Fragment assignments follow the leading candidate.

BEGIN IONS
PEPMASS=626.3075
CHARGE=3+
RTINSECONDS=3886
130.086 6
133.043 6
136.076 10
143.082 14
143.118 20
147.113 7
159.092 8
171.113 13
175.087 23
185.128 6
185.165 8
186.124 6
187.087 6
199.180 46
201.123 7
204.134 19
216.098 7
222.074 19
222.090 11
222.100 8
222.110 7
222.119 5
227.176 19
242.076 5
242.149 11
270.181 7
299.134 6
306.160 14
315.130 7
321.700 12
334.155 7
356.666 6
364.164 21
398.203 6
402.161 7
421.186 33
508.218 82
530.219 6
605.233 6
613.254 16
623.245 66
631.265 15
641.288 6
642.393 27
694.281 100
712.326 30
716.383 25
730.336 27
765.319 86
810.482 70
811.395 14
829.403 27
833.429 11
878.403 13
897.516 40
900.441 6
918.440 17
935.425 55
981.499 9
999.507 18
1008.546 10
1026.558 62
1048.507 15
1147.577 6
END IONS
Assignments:
* 147.11 = y1
* 204.13 = y2
* 364.16 = y3
* 421.19 = y4
* 508.22 = y5
* 623.25 = y6
* 694.28 = y7
* 765.32 = y8
* 878.40 = y9
* 935.43 = y10
* 1048.51 = y11
* 1147.58 = y12
* 143.08 = b2
* 315.13 = b4
* 402.16 = b5
* 530.22 = b6
* 631.27 = b7
* 730.34 = b8
* 829.40 = b9
* 999.51 = b11
* 130.09 = y1-NH3
* 186.12 = y2-H2O
* 605.23 = y6-H2O
* 613.25 = b7-H2O
* 712.33 = b8-H2O
* 811.40 = b9-H2O
* 981.50 = b11-H2O
* 143.12 = IG-CO internal
* 171.11 = IG internal
* 185.13 = LA internal
* 201.12 = TV internal
* 216.10 = SQ internal
* 242.15 = GLA internal
* 270.18 = VIG internal
* 133.04 = imm. C(cam)
Potential peptides:
- AAGDSQTVVIGLAADSGC(+57.02)GK (99%)
Modifications: carbamidomethylation on C18; Elemental formula: C76H129N23O30S; Precursor mass error: +0.5 ppm; Share of listed intensity explained: 61%; Bond coverage: 17 of 19; Organism: Cajanus cajan; Peptide ends: one end was not made by the enzyme

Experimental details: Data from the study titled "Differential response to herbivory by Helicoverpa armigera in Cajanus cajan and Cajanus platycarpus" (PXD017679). organism=Cajanus cajan. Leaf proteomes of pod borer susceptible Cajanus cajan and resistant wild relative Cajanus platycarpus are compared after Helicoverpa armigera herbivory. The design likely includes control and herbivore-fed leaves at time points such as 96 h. Sample conditions: material: leaf. enzyme=trypsin. Instrument for these spectra: Q Exactive HF.